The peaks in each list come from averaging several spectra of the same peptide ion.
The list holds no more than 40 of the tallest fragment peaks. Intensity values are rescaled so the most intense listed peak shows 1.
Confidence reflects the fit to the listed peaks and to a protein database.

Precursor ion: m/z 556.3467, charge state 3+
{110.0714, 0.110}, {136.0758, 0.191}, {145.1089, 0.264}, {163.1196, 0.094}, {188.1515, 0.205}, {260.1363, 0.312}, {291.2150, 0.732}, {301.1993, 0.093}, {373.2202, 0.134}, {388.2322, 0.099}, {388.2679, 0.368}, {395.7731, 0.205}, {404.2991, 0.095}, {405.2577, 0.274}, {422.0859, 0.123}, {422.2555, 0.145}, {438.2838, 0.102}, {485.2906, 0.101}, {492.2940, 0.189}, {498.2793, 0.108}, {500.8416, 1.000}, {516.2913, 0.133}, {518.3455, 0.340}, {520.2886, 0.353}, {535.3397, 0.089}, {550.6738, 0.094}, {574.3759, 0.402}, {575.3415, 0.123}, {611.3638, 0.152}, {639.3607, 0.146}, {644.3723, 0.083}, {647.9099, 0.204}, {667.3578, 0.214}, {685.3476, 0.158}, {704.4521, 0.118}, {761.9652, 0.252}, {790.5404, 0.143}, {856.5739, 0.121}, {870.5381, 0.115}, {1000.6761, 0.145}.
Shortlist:
* (+144.10)-DIFFPIK(+144.10)INK(+144.10) 0.99
Matched intensity: 64%; Residues whose order the peaks leave open: P5-I6
Peak labels:
mz,ion
291.2150,y1
405.2577,y2
518.3455,y3
790.5404,y4
395.7731,y4^2
1000.6761,y6
500.8416,y6^2
574.3759,y7^2
647.9099,y8^2
704.4521,y9^2
260.1363,b1
373.2202,b2
520.2886,b3
667.3578,b4
388.2322,y2-NH3
492.2940,a3
639.3607,a4
550.6738,p-NH3^3
145.1089,cleaved tag

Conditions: The sample originates from Plasmodium falciparum. The technique used to fragment the peptides was HCD.